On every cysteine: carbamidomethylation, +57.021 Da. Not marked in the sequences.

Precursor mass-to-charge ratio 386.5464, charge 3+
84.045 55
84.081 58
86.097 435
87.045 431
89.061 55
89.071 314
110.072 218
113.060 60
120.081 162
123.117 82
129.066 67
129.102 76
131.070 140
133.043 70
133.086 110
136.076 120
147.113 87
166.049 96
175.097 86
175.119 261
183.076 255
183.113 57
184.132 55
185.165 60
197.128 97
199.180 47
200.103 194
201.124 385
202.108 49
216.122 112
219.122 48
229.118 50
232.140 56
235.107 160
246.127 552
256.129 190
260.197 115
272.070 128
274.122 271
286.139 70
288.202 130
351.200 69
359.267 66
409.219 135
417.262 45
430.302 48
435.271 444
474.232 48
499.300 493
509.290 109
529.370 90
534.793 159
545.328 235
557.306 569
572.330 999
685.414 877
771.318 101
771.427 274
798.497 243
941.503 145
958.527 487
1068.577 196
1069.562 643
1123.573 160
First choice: AQCILHFLR - 99%
Mods: only the fixed ones
Formula: C52H84N16O12S
Share of listed intensity explained: 51%
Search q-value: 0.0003
Order not shown by the fragments: A1-Q2
Identified fragments:
175.119: y1 +R
288.202: y2 +L
435.271: y3 +F
572.330: y4 +H
685.414: y5 +L
798.497: y6 +I
958.527: y7 +C
200.103: b2 +AQ
417.262: y3-H2O
941.503: y7-NH3
1069.562: y8-NH3
183.076: b2-NH3
246.127: internal-CI-CO
274.122: internal-CI
84.045: immonium Q-NH3
86.097: immonium L/I
110.072: immonium H
120.081: immonium F
133.043: immonium C(cam)

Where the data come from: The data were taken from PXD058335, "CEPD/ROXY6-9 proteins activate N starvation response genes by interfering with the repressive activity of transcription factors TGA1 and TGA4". The sample was taken from Arabidopsis thaliana. Proximity labeling (TurboID) was used to identify proteins near the glutaredoxin-like protein ROXY9/CEPD in Arabidopsis roots, to understand how CEPDs activate nitrogen starvation response genes through TGA1/TGA4 transcription factors. Roots from UBQ10:HA2-TurboID-ROXY9 lines (cepd quadruple mutant background) and a UBQ10:HA2-TurboID control line, grown under full-nutrition or full-to-low nitrogen transfer regimes, were biotin-labeled in 4 independent experiments. Digestion was done with trypsin. Data acquired on Q Exactive HF. These are deconvoluted peaks, so an ion of higher charge, the precursor included, can appear at its 1+ m/z.